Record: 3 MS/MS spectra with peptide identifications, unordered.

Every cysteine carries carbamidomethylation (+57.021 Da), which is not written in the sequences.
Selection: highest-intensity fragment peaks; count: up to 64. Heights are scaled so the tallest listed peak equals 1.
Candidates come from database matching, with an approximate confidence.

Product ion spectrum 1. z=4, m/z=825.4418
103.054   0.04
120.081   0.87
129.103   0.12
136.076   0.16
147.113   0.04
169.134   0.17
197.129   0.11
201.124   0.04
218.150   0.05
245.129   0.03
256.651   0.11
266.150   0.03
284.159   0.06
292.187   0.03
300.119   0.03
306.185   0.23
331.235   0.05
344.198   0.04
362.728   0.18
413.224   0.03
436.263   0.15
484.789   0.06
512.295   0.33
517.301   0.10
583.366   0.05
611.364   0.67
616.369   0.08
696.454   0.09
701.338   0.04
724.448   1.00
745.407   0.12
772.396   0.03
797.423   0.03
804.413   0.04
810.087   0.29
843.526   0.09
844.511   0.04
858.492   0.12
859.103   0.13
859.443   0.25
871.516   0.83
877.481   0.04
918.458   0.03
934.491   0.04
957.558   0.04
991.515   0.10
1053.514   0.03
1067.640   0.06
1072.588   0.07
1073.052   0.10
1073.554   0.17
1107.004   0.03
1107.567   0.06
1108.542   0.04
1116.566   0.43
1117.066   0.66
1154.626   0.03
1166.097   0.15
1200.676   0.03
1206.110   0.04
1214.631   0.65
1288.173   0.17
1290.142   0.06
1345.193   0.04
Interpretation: RLNQVIFPVSYN(+0.98)DKFYKDVLEVGELAKL (prob. 0.90)
Mass error: -8.1 ppm | Cleavages seen: 10 of 27 | Protein: N-alpha-acetyltransferase 50 (NAA50, Q9GZZ1)
Fragment matches: 331.24 -> y3, 858.49 -> y8, 991.52 -> y17++, 1073.05 -> y18++, 1116.57 -> y19++, 1166.10 -> y20++, 1214.63 -> y21++, 810.09 -> y21+++, 1288.17 -> y22++, 512.30 -> b4, 256.65 -> b4++, 611.36 -> b5, 306.19 -> b5++, 724.45 -> b6, 362.73 -> b6++, 871.52 -> b7, 436.26 -> b7++, 484.79 -> b8++, 1067.64 -> b9, 1107.57 -> y19-H2O++, 1206.11 -> y21-NH3++, 583.37 -> a5, 696.45 -> a6, 843.53 -> a7, 169.13 -> internal-PV-CO, 197.13 -> internal-PV, 245.13 -> internal-FP, 266.15 -> internal-PVS-H2O, 284.16 -> internal-PVS, 344.20 -> internal-FPV, 120.08 -> Imm-F, 136.08 -> Imm-Y, 1073.55 -> y18++ isotope, 1117.07 -> y19++ isotope

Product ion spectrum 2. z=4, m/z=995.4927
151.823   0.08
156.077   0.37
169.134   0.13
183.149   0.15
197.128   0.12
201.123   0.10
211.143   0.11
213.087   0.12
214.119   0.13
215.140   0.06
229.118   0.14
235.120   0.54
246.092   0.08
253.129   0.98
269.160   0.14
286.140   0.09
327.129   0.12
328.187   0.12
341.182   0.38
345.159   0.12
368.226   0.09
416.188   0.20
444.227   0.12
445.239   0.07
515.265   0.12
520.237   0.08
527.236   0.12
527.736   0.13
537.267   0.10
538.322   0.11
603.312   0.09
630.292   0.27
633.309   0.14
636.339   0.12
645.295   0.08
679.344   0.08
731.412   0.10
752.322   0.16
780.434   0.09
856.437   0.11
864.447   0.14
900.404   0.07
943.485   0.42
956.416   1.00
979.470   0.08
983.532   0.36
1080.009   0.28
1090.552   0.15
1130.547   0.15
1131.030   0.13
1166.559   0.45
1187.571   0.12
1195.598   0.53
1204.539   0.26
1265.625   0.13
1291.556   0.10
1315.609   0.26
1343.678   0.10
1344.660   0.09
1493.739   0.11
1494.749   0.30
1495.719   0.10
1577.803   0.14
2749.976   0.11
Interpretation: GVGMVADPDNPLVLDILTGSSTSYSFFPDKPITQYPH (prob. 0.90)
Mass error: +0.5 ppm | Cleavages seen: 17 of 36 | Protein: Dolichyl-diphosphooligosaccharide--protein glycosyltransferase 48 kDa subunit (DDOST, P39656)
Fragment matches: 156.08 -> y1, 253.13 -> y2, 416.19 -> y3, 645.30 -> y5, 983.53 -> y8, 1195.60 -> y10, 1080.01 -> y19++, 1130.55 -> y20++, 214.12 -> b3, 345.16 -> b4, 444.23 -> b5, 515.27 -> b6, 630.29 -> b7, 956.42 -> b10, 1166.56 -> b12, 1265.63 -> b13, 1493.74 -> b15, 235.12 -> y2-H2O, 183.15 -> internal-PL-CO, 197.13 -> internal-LT-H2O, 201.12 -> internal-LD-CO, 211.14 -> internal-PL, 213.09 -> internal-DP, 215.14 -> internal-LT, 229.12 -> internal-LD, 286.14 -> internal-VAD, 327.13 -> internal-PDN, 328.19 -> internal-VLD, 341.18 -> internal-PDK, 537.27 -> internal-PDNPL, 538.32 -> internal-PLVLD, 603.31 -> internal-PITQY, 636.34 -> internal-PDNPLV

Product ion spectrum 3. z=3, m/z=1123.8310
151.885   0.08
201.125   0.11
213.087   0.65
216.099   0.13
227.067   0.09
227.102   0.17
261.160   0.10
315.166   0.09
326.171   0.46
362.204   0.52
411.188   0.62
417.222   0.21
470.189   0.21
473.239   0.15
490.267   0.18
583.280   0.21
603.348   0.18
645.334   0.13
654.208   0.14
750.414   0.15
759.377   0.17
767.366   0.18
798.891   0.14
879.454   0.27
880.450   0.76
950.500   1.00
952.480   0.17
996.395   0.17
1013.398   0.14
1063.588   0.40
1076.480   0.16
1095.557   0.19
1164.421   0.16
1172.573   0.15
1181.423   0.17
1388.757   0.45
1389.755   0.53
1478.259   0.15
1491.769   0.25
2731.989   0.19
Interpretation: FSDEDNTWEPEENLDCPDLIAEFLQSQK (prob. 0.90)
Mass error: +1.3 ppm | Cleavages seen: 8 of 27 | Protein: Chromobox protein homolog 1 (CBX1, P83916)
Fragment matches: 362.20 -> y3, 490.27 -> y4, 603.35 -> y5, 750.41 -> y6, 879.45 -> y7, 950.50 -> y8, 1063.59 -> y9, 1388.76 -> y12, 473.24 -> y4-NH3, 326.17 -> internal-PDL, 470.19 -> internal-PEEN, 1389.76 -> y12 isotope

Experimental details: organism=Homo sapiens. Fragmented using HCD.